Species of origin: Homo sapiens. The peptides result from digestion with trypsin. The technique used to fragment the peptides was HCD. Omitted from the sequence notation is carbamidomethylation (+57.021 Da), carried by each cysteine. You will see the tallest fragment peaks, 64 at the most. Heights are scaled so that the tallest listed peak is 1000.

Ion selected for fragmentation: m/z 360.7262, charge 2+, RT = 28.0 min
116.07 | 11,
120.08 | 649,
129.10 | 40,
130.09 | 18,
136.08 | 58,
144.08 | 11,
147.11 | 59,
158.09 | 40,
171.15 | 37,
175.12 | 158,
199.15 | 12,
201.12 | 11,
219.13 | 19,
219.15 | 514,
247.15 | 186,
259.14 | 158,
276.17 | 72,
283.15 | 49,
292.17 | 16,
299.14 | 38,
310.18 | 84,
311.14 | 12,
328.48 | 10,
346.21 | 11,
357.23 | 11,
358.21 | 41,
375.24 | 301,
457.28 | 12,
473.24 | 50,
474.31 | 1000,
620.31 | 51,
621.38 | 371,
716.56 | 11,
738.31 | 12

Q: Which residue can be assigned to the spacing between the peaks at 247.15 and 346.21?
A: The separation is 99.06, consistent with valine (V) at residue mass 99.07.

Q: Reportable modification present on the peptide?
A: No, none to report.

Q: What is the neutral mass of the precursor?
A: Subtract 1.00728 from the m/z and multiply the result by 2: 719.438 Da.

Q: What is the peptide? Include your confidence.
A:
1. VFVVTR [0.99]

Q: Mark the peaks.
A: 120.08 = F immonium, 158.09 = y1-NH3, 171.15 = int. VV-CO, 175.12 = y1, 199.15 = int. VV, 201.12 = int. VT, 219.15 = a2, 247.15 = b2, 259.14 = y2-NH3, 276.17 = y2, 346.21 = b3, 357.23 = y3-H2O, 358.21 = y3-NH3, 375.24 = y3, 457.28 = y4-NH3, 474.31 = y4, 621.38 = y5

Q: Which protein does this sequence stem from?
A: Protein phosphatase 1 regulatory subunit 37 (PPP1R37, O75864), residues 568 to 573.

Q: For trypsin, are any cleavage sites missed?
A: There are none.